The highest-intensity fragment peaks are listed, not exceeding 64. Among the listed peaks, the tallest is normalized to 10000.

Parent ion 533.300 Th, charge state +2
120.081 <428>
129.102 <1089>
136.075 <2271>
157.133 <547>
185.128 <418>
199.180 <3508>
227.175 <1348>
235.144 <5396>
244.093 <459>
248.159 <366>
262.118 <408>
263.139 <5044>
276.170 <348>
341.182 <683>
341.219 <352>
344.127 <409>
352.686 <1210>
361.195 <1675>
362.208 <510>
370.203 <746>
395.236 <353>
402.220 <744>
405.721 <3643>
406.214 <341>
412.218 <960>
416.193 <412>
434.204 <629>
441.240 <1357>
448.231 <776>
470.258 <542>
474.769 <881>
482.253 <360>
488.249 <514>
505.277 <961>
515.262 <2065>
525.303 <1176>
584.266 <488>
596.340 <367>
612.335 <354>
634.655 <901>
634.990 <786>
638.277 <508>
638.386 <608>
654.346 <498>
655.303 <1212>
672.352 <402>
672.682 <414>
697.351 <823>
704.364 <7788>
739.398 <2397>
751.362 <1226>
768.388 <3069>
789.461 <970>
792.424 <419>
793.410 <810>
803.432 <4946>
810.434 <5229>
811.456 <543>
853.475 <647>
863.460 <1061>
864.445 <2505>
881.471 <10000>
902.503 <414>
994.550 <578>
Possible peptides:
* LAANYTTLAK (weak, 40%)
* LANAYTTLAK (very weak, 20%)
Observed mass: 1064.585 Da
Fragment assignments, assuming the first: 129.102 = y1-H2O; 136.075 = immonium Y; 157.133 = a2; 185.128 = b2; 405.721 = y7(2+); 441.240 = y8(2+); 515.262 = b5-H2O; 792.424 = y7-H2O; 793.410 = y7-NH3; 810.434 = y7; 863.460 = y8-H2O; 864.445 = y8-NH3; 881.471 = y8

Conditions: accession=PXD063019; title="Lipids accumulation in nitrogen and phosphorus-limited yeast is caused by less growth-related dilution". The study covers Yarrowia lipolytica and Rhodotorula toruloides. Recorded for this sample: strain: IFO0880; material: cells; method: label-free data-dependent acquisition, Orbitrap Fusion Lumos. Digested with trypsin. Ion dissociation was performed by HCD.